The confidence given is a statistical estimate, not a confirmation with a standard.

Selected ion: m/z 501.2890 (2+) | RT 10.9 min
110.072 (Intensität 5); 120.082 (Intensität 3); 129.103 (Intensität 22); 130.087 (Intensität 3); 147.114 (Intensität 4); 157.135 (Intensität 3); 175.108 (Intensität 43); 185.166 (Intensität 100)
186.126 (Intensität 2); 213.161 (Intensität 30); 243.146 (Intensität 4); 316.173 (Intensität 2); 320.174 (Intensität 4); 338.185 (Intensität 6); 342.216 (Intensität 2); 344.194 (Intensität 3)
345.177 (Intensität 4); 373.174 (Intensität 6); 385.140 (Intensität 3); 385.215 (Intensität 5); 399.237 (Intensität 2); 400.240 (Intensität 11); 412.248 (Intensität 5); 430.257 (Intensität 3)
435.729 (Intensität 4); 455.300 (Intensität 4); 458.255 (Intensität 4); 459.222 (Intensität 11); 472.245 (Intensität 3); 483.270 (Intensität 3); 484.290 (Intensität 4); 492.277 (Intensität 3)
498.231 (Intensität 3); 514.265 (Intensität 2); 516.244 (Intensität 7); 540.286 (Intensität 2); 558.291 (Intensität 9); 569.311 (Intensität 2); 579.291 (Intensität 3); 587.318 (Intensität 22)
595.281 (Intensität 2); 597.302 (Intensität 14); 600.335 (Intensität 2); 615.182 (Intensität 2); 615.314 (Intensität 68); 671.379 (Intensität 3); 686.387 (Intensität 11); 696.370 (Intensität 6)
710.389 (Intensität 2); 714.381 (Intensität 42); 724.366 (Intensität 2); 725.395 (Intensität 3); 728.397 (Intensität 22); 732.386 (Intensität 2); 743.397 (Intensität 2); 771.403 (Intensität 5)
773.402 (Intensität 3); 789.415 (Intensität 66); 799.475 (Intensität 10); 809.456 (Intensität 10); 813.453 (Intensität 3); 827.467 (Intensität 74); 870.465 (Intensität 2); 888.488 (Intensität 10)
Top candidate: LVGGKTDGVVG
Confidence in the match: 0.99
Not ruled out: none
Mods: none; Elemental formula: C43H76N12O15; Calculated monoisotopic mass: 1000.5553 Da; Mass error: +8.1 ppm; Backbone bonds with an ion: 8 of 10; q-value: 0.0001; Protein match: Protein MutL (DEACI_0130, A0A8S0WKN9); Protein positions: 459-469; Species: Acididesulfobacillus acetoxydans; Measured neutral mass: 1000.563 Da
Peak annotations:
mz,ion
185.166,a2
827.467,b9
789.415,y9
175.108,y2
714.381,y8-H2O
213.161,b2
728.397,b8
888.488,y10
809.456,b9-H2O
799.475,a9
373.174,int(TDGV)
338.185,y7++
771.403,y9-H2O
243.146,int(GGK)
345.177,int(KTD)
455.300,b5
492.277,parent-H2O++
671.379,b7
344.194,int(GGKT)
186.126,int(GK)
870.465,y10-H2O
342.216,int(VGGK)
710.389,b8-H2O
732.386,y8

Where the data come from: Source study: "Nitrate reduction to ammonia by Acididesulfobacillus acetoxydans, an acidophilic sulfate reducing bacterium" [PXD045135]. The sample was sourced from Acididesulfobacillus acetoxydans. Conditions of this sample: strain: DSM 29876; material: cells; medium: anoxic basal medium with glycerol and yeast extract; time: mid-exponential phase; treatment: sulfate as electron acceptor (20 mM sulfate). Digested with trypsin. Data were collected with HCD fragmentation on Orbitrap Exploris 480.